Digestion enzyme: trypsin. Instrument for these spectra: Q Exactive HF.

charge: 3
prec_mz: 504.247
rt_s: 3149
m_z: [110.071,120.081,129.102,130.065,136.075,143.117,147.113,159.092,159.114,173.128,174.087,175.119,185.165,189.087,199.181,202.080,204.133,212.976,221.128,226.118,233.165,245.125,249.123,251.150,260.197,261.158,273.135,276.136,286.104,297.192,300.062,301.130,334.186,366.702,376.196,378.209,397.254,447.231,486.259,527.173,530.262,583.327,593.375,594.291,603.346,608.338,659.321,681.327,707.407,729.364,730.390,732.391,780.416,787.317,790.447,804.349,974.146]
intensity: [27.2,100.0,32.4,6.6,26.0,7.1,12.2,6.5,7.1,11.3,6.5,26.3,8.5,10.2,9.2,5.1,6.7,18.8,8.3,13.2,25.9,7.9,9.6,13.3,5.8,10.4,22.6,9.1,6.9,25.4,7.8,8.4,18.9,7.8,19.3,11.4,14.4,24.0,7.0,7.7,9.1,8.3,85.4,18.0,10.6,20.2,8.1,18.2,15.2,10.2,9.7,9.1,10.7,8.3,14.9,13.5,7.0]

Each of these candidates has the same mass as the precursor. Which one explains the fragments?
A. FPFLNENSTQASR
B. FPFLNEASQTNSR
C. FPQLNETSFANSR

C = FPQLNETSFANSR. Matched ions (b and y): 2 for A, 3 for B and 7 for C.

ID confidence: 99%
Ions assigned: {"y1+": 175.119, "y3+": 376.196, "y4+": 447.231, "y5+": 594.291, "y6+": 681.327, "b2+": 245.125, "b6+": 729.364, "imm. F": 120.081}